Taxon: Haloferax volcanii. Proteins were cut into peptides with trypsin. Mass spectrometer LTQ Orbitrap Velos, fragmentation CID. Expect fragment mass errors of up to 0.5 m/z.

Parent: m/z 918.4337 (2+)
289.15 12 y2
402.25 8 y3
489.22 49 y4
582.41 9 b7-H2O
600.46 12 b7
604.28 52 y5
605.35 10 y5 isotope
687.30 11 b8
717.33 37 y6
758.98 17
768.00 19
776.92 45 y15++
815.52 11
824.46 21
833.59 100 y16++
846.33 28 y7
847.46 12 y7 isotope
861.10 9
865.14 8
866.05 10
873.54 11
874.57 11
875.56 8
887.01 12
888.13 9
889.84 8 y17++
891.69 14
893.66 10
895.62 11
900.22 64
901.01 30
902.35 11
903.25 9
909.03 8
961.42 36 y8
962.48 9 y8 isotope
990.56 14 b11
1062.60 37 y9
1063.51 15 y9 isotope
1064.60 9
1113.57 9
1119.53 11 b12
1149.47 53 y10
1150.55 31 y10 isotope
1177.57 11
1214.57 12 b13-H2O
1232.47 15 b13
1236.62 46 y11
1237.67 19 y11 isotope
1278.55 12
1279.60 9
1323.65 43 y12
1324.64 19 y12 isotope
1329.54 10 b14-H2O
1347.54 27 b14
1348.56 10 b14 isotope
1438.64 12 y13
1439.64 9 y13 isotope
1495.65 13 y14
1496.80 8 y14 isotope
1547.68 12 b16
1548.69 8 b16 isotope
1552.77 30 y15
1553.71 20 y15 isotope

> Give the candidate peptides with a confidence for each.
GLLGGDSSSTDELDSINR, 99%

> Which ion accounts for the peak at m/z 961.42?
At m/z 961.42 the ion is y8, which denotes the last 8 residues (DELDSINR), charge 1+.